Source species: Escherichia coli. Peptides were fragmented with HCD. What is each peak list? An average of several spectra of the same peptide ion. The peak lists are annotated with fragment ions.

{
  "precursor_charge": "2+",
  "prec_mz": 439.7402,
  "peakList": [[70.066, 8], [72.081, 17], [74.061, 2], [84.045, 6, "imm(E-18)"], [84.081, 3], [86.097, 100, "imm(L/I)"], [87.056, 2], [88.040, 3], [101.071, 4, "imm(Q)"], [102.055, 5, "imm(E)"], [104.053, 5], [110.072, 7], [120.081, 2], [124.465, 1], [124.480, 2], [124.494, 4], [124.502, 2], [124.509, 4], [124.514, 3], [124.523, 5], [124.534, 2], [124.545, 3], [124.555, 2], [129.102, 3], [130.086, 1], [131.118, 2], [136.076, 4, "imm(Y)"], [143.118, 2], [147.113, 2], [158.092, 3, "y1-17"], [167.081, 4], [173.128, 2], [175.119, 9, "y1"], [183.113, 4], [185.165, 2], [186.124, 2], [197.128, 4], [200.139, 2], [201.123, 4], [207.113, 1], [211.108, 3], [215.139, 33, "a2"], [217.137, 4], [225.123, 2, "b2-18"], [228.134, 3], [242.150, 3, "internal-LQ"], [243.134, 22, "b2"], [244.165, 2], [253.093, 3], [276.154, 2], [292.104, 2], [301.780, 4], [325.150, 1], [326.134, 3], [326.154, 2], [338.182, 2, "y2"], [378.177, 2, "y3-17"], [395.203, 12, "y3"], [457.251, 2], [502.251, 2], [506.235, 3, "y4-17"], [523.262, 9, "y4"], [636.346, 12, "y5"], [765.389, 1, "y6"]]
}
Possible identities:
1. LELQGYR: 99%
Modified residues: none
Calculated mass: 877.4658 Da
Intensity explained: 61%
Cleavages seen: 6 of 6
From protein: Deoxyguanosinetriphosphate triphosphohydrolase (dgt, P15723)
Protein's organism: Escherichia coli